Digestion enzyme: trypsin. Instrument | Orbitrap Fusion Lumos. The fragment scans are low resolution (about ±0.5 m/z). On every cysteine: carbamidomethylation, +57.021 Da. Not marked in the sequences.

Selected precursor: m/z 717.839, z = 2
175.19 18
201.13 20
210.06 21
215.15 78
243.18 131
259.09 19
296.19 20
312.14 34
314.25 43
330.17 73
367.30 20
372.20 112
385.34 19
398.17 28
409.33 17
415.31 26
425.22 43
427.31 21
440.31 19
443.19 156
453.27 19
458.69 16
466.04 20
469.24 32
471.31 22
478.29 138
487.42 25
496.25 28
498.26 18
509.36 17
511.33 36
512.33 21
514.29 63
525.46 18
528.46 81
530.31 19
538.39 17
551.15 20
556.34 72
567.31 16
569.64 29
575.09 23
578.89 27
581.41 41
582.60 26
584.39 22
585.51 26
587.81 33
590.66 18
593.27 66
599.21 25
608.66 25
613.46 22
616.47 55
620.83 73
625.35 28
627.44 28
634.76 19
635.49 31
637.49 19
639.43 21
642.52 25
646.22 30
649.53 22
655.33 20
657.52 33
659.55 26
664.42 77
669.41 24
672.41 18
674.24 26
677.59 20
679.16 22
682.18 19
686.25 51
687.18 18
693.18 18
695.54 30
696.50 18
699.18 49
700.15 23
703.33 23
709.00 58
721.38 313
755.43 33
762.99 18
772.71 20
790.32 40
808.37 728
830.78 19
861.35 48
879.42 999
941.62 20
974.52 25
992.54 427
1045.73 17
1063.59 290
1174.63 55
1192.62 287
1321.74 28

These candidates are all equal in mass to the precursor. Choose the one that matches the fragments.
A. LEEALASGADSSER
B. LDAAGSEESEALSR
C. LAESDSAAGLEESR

Best fit: A
b and y ion matches: 18 for A, 3 for B and 5 for C.

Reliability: confident, 99%
Annotated peaks: y1 +R (175.19); y4 +SSE (478.29); y5 +D (593.27); y6 +A (664.42); y7 +G (721.38); y8 +S (808.37); y9 +A (879.42); y10 +L (992.54); y11 +A (1063.59); y12 +E (1192.62); y13 +E (1321.74); b2 +LE (243.18); b3 +E (372.20); b4 +A (443.19); b5 +L (556.34); b6 +A (627.44); y7-H2O (703.33); y8-H2O (790.32); y9-H2O (861.35); y10-H2O (974.52); y12-H2O (1174.63); b4-H2O (425.22); a2 (215.15); a4 (415.31); a5 (528.46)